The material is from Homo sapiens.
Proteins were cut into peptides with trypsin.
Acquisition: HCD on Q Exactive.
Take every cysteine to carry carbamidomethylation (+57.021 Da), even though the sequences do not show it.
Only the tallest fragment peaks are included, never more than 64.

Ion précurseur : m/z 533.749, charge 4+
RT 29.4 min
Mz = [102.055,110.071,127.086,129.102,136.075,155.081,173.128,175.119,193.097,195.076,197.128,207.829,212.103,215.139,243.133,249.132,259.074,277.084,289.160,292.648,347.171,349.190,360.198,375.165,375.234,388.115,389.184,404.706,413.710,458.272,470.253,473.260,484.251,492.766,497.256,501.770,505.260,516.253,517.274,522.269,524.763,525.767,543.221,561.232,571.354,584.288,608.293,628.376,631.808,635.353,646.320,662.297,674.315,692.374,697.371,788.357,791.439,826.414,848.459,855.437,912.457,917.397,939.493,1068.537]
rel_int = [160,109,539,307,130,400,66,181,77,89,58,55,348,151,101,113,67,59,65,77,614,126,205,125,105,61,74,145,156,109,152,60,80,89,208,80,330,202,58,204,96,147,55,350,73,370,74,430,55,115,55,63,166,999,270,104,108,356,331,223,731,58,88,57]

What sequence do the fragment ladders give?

The precursor sits at m/z 533.749 with charge 4+, so the neutral mass is 2130.967 Da.

y ladder (C-terminus first), start = water + proton (19.018):
y1 175.119: +156.101 = R
y2 289.160: +114.041 = N
y3 360.198: +71.038 = A
y4 497.256: +137.058 = H
y5 584.288: +87.032 = S
y6 697.371: +113.083 = L/I
y7 826.414: +129.043 = a mass that would fit E
y8 939.493: +113.079 = L/I
y9 1068.537: +129.044 = E
From the last y ion to the intact peptide (MH+): 1063.44 = a gap, left open

b series read N-terminus first; origin at a proton (1.007):
b ion 389.184: +388.177 = a gap, left open
b ion 561.232: +172.048 = a gap consistent with D + G
b ion 674.315: +113.083 = L/I
b ion 788.357: +114.042 = N
b ion 917.397: +129.040 = E

From b 917.397, y 1068.537 and the neutral mass: 147.05 = M(+15.99)

From these steps alone: [388.177 Da][172.048 Da]LNEM[+15.9949]EL[129.043 Da]LSHANR. L stands for leucine or isoleucine, which have the same mass.

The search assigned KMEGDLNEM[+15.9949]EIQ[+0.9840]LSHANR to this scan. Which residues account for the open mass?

Gap 388.177 -> KME (388.178)
Gap 172.048 -> GD (172.048)
Gap 129.043 -> Q[+0.9840] (129.043)
Calculated mass 2130.967 Da; observed 2130.967 Da.

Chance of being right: 99%
Peak annotations:
y1	175.119
y2	289.160
y3	360.198
y4	497.256
y4++	249.132
y5	584.288
y5++	292.648
y6	697.371
y6++	349.190
y7	826.414
y7++	413.710
y8	939.493
y8++	470.253
y9	1068.537
y10++	608.293
b3	389.184
b5	561.232
b6	674.315
b7	788.357
b8	917.397
y7-H2O++	404.706
y9-H2O++	525.767
b5-H2O	543.221
a6	646.320
E immonium	102.055
H immonium	110.071